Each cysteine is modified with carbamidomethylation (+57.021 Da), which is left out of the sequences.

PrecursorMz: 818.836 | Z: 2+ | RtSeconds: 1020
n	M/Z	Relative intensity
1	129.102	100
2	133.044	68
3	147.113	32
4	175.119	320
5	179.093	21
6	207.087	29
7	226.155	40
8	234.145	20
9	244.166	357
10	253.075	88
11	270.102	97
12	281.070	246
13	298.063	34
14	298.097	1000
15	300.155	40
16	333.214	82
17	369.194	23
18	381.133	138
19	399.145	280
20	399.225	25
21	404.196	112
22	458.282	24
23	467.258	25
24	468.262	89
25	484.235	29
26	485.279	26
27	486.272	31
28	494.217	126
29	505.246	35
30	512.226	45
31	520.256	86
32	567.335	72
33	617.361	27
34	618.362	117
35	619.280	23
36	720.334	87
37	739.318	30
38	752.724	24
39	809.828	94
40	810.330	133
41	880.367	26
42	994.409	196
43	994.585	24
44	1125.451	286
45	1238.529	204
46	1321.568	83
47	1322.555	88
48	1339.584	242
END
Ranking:
1) CHTIMNCTNTCPK, almost certain, 99%
PTMs: only the fixed ones | Calculated monoisotopic mass: 1635.6626 Da | Share of listed intensity explained: 72% | Cleavages seen: 10 of 12 | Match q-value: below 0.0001
Annotated peaks: 129.102 is y1-H2O+, 133.044 is a1+, 147.113 is y1+, 226.155 is y2-H2O+, 244.166 is y2+, 270.102 is a2+, 298.097 is b2+, 381.133 is b3-H2O+, 399.145 is b3+, 404.196 is y3+, 484.235 is a4+, 494.217 is b4-H2O+, 505.246 is y4+, 512.226 is b4+, 720.334 is y6+, 809.828 is precursor-H2O++, 810.330 is precursor-NH3++, 880.367 is y7+, 994.409 is y8+, 1125.451 is y9+, 1238.529 is y10+, 1321.568 is y11-H2O+, 1322.555 is y11-NH3+, 1339.584 is y11+

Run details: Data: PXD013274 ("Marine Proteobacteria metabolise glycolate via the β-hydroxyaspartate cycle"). The analysed material came from Paracoccus denitrificans PD1222. Conditions of this sample: strain: PD1222; material: cells; time: mid-exponential phase; extract: SDS lysate, tryptic peptides (SP3). The protein sample was treated with trypsin for digestion. Instrument used: Q Exactive.